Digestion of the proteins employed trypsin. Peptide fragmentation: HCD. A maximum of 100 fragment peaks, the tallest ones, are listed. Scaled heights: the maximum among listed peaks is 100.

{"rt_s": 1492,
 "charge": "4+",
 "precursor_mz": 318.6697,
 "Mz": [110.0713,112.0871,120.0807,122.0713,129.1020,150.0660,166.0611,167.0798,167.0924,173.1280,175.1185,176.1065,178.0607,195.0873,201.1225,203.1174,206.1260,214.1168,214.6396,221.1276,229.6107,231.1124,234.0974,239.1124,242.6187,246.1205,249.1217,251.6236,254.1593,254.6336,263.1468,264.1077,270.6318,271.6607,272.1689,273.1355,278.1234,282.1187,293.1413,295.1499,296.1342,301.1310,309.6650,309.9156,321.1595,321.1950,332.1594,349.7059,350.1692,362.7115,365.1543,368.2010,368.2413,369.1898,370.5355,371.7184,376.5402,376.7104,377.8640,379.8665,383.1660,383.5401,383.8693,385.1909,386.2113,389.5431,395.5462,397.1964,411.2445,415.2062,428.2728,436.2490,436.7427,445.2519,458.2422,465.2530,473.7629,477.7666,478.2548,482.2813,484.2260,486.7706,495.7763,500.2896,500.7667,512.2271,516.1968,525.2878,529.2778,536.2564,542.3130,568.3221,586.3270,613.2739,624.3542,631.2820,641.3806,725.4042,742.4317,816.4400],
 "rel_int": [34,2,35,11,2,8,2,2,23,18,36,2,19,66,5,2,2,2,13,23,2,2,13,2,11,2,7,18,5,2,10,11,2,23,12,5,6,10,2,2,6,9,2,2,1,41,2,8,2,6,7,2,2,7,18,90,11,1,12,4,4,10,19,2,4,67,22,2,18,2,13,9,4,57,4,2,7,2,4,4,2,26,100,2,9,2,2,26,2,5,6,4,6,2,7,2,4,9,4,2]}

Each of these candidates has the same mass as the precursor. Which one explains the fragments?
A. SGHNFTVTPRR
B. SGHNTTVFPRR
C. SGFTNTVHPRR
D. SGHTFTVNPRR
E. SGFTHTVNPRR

Candidate D. Ion types: b and y; matched: 7 for A, 7 for B, 5 for C, 16 for D and 12 for E.

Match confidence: 0.99
Fragment matches: y1 = 175.1185; y3 = 428.2728; y3++ = 214.6396; y4 = 542.3130; y4++ = 271.6607; y5 = 641.3806; y5++ = 321.1950; y6 = 742.4317; y6++ = 371.7184; y7++ = 445.2519; y8++ = 495.7763; y9+++ = 376.5402; y10+++ = 395.5462; b3 = 282.1187; b4 = 383.1660; b6 = 631.2820; y3-NH3 = 411.2445; y3-NH3++ = 206.1260; y4-NH3 = 525.2878; y4-NH3++ = 263.1468; y5-NH3 = 624.3542; y6-NH3 = 725.4042; y6-H2O++ = 362.7115; y7-H2O++ = 436.2490; y7-NH3++ = 436.7427; y8-H2O++ = 486.7706; b3-H2O = 264.1077; b4-H2O = 365.1543; b5-H2O = 512.2271; b6-H2O = 613.2739; internal-GH-CO = 167.0924; internal-TV-CO = 173.1280; internal-GH = 195.0873; internal-TV = 201.1225; internal-VN = 214.1168; internal-TF-CO = 221.1276; internal-TF-H2O = 231.1124; internal-HT = 239.1124; internal-TF = 249.1217; internal-PR = 254.1593; internal-GHT-H2O = 278.1234; internal-GHT = 296.1342; internal-TFT-H2O = 332.1594; internal-TFT = 350.1692; internal-NPR = 368.2010; immonium H = 110.0713; immonium R-NH3 = 112.0871; immonium F = 120.0807